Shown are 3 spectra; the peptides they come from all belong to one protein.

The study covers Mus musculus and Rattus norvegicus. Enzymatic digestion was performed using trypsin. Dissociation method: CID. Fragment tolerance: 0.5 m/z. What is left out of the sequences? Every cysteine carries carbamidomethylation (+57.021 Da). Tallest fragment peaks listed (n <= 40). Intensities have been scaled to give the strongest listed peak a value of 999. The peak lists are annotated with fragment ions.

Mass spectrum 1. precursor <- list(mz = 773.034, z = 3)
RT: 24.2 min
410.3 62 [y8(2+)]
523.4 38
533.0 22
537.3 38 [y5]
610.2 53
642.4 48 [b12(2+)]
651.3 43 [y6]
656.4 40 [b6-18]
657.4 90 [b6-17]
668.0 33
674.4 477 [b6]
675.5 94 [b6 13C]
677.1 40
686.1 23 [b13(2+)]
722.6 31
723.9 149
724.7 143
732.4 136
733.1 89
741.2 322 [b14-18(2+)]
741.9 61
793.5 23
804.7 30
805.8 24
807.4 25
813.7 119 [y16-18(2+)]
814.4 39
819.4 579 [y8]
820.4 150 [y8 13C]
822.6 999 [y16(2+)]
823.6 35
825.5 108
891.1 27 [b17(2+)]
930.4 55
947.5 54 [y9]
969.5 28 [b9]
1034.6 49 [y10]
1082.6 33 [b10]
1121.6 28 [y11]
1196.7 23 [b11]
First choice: KNDTSQPPTLNSSQPANSTDSK
Reliability: 99%

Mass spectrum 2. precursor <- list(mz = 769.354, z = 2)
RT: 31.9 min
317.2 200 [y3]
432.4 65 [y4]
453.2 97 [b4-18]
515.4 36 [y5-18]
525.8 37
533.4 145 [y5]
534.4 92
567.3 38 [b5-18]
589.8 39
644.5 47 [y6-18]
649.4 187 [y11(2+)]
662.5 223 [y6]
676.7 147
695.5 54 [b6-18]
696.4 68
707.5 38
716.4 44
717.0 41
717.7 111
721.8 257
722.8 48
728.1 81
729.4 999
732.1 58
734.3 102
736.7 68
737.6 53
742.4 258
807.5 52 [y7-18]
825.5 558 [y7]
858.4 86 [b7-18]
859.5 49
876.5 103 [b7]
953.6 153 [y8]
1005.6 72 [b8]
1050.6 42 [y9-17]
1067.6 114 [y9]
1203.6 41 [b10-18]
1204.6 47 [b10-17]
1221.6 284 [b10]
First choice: (-17.03)-QETENKYETDLGK
Reliability: 99%

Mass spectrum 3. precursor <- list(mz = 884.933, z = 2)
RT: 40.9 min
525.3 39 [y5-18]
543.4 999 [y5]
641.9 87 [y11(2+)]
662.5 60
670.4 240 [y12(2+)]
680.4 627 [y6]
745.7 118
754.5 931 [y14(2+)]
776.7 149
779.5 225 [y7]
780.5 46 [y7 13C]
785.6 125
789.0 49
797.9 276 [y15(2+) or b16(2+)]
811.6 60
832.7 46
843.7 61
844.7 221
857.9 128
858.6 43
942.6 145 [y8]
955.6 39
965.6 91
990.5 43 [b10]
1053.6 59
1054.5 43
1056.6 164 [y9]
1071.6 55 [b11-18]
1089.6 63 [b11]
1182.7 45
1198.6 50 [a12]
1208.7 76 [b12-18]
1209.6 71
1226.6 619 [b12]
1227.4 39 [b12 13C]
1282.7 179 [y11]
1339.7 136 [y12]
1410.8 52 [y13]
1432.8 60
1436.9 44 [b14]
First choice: SSSPAGPENYVHPLTGR
Reliability: 99%

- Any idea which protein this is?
  SH3 and multiple ankyrin repeat domains protein 2 (Shank2, Q80Z38, Mus musculus).

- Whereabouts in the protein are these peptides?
  SSSPAGPENYVHPLTGR (817-833), QETENKYETDLGK (901-913), KNDTSQPPTLNSSQPANSTDSK (1067-1088).

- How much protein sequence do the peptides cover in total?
  They cover 4% of the protein, 52 of its 1476 residues.